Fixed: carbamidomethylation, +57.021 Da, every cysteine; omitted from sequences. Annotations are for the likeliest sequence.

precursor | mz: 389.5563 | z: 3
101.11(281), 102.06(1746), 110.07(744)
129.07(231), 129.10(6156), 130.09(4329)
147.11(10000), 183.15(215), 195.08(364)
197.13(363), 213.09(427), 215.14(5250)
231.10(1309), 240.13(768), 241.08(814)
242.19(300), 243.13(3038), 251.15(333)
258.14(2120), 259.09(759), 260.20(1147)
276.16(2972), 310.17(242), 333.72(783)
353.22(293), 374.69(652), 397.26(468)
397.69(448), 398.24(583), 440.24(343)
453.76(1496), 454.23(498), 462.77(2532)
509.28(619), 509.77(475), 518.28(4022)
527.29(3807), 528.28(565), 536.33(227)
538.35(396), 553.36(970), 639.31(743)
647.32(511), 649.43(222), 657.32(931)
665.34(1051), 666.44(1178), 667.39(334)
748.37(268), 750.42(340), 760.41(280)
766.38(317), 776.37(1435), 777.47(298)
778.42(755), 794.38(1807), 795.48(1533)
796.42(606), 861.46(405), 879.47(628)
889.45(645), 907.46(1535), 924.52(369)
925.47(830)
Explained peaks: y1 (147.11) | y2 (260.20) | y3 (397.26) | y4 (553.36) | y5 (666.44) | y5²⁺ (333.72) | y6 (795.48) | y6²⁺ (398.24) | y7 (924.52) | y7²⁺ (462.77) | y8²⁺ (527.29) | b2 (243.13) | b7 (907.46) | b7²⁺ (454.23) | y1-H2O (129.10) | y1-NH3 (130.09) | y2-H2O (242.19) | y4-NH3 (536.33) | y6-H2O (777.47) | y7-H2O²⁺ (453.76) | y8-H2O²⁺ (518.28) | b7-H2O (889.45) | a2 (215.14) | a7 (879.47) | int EE-CO (231.10) | int EE-H2O (241.08) | int HL (251.15) | int EE (259.09) | int EEIR (528.28) | K immonium (101.11) | E immonium (102.06) | H immonium (110.07)
Sequences that fit:
- LEEEIRHLK (prob. 99%)
Modified residues: none
Bonds covered: 8 of 8
Measured neutral mass: 1165.647 Da
Order not fixed by the main ion series: none

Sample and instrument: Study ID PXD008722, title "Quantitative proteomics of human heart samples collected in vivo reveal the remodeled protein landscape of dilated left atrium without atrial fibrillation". Biological source: Homo sapiens. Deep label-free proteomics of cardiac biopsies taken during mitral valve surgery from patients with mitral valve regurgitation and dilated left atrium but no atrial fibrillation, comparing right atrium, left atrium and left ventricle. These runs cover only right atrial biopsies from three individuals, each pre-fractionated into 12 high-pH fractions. Enzymatic digestion was performed using trypsin. These are HCD spectra acquired on Q Exactive.